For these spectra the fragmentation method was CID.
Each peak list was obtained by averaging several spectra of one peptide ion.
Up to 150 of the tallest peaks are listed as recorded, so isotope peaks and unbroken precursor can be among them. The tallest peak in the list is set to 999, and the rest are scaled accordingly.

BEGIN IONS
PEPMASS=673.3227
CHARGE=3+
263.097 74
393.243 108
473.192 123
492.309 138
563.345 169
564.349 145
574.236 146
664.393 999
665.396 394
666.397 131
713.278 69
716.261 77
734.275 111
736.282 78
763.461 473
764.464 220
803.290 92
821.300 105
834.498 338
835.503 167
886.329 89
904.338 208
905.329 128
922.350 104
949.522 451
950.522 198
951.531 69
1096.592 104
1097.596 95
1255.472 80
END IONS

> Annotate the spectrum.
393.243 y3 +VFK; 492.309 y4 +V; 563.345 y5 +A; 664.393 y6 +T; 763.461 y7 +V; 834.498 y8 +A; 949.522 y9 +D; 1096.592 y10 +F; 473.192 b5; 574.236 b6 +T; 734.275 b7 +C[Carbamidomethyl]; 821.300 b8 +S; 922.350 b9 +T; 1255.472 b12 +FDA; 716.261 b7-H2O; 803.290 b8-H2O; 904.338 b9-H2O; 905.329 b9-NH3; 263.097 internal FD; 665.396 y6 13C; 666.397 y6 13C2; 764.464 y7 13C; 835.503 y8 13C; 950.522 y9 13C; 951.531 y9 13C2; 1097.596 y10 13C

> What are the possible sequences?
DATGQTC[Carbamidomethyl]STFDAVTAVVFK (prob. 0.99)

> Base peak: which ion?
m/z 664.393 corresponds to y6, i.e. the last 6 residues (TAVVFK), charge 1+.

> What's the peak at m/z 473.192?
The peak at m/z 473.192 is the ion b5, which here means the first 5 residues (DATGQ), charge 1+.

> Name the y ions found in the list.
y3, y4, y5, y6, y7, y8, y9 and y10.

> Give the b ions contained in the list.
b5, b6, b7, b8, b9 and b12.